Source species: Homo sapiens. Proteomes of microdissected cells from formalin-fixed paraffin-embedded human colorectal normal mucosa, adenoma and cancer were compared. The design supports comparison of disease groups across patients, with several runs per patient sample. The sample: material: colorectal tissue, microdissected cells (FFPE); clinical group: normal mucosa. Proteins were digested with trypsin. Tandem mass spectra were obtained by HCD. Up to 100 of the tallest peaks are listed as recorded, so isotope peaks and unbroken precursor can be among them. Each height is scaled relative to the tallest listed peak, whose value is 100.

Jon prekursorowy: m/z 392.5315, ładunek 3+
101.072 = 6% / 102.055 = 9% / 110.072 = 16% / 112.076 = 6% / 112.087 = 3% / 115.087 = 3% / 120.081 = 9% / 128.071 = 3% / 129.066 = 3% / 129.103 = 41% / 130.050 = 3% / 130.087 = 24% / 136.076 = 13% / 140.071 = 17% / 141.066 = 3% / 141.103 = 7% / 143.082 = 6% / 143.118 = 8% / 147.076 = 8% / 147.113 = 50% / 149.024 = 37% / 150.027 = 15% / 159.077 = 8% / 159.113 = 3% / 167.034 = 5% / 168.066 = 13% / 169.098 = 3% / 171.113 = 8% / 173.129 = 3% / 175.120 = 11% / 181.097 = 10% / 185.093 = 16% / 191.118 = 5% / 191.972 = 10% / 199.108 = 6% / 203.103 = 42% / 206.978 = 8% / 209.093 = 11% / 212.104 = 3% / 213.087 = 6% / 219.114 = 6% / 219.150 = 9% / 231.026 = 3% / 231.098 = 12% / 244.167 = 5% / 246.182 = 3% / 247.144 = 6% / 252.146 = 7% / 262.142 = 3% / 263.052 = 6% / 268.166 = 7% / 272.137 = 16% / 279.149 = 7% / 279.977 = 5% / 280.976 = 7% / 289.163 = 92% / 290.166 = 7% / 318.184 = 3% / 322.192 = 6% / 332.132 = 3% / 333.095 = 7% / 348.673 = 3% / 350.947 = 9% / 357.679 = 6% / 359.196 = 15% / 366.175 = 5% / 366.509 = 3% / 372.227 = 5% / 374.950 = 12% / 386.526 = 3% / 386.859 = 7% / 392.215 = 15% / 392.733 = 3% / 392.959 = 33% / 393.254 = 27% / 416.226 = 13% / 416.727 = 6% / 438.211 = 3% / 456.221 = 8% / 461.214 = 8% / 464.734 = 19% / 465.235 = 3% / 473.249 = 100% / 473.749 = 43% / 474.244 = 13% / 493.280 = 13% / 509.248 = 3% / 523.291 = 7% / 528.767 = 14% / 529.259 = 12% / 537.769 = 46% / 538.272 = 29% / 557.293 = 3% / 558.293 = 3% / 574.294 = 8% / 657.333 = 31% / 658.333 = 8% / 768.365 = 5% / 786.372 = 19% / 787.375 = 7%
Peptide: TENTRLGDNR
Confidence: 99%
Modifications: none | Chemical formula: C45H78N18O19 | Precursor mass error: +3.1 ppm | Intensity explained: 41% | Protein: Filaggrin (FLG, P20930) | Residues: 188-197
Fragment annotation: 102.055 immonium E, 112.087 immonium R-NH3, 175.120 y1, 203.103 a2, 213.087 b2-H2O, 231.098 b2, 272.137 y2-NH3, 289.163 y2, 290.166 y2 isotope, 386.526 parent-H2O^3, 386.859 parent-NH3^3, 416.226 y7^2, 416.727 y7^2 isotope, 461.214 y4, 464.734 y8-NH3^2, 465.235 y8-NH3^2 isotope, 473.249 y8^2, 473.749 y8^2 isotope, 528.767 y9-H2O^2, 529.259 y9-NH3^2, 537.769 y9^2, 538.272 y9^2 isotope, 574.294 y5